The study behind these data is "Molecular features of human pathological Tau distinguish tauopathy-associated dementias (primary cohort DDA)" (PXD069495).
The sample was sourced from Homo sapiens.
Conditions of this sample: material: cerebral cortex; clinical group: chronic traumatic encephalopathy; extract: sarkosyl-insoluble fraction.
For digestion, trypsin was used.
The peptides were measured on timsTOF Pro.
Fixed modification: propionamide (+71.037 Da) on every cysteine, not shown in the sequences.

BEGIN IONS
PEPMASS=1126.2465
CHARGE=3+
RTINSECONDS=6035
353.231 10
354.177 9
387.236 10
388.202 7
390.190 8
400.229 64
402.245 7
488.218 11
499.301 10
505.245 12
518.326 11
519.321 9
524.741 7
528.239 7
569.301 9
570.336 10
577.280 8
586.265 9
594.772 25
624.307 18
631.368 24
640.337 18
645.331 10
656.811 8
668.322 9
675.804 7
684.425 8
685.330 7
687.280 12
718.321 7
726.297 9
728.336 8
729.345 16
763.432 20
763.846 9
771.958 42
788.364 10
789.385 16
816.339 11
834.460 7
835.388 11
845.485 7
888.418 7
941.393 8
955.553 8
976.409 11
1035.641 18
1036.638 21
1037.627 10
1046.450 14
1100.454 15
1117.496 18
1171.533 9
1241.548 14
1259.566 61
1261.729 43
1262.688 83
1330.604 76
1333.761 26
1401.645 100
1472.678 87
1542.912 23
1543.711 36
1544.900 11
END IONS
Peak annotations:
1401.645	b16
1472.678	b17
1330.604	b15
400.229	y4
1259.566	b14
1261.729	y13
771.958	y16^2
1543.711	b18
631.368	y13^2
1542.912	y16
1036.638	y11+i
763.432	y16-NH3^2
1035.641	y11
1117.496	b12
1100.454	b12-NH3
1046.450	b11
1241.548	b14-H2O
687.280	b6-H2O
518.326	y11^2
499.301	y5
570.336	y6
845.485	y17^2
Top hit: TNSICDGAAAAAAAAAAASGFPLAPEPAALLAVPGAR - 90%
Modified residues: only the fixed ones; Calculated monoisotopic mass: 3375.7245 Da; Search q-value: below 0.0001; Source protein: F-box only protein 41 (FBXO41, Q8TF61); Residues: 44-80; Species: Homo sapiens; Order taken from the database: T1-A11, S19-G20, P22-A24, P25-E26, P27-L31, P34-R37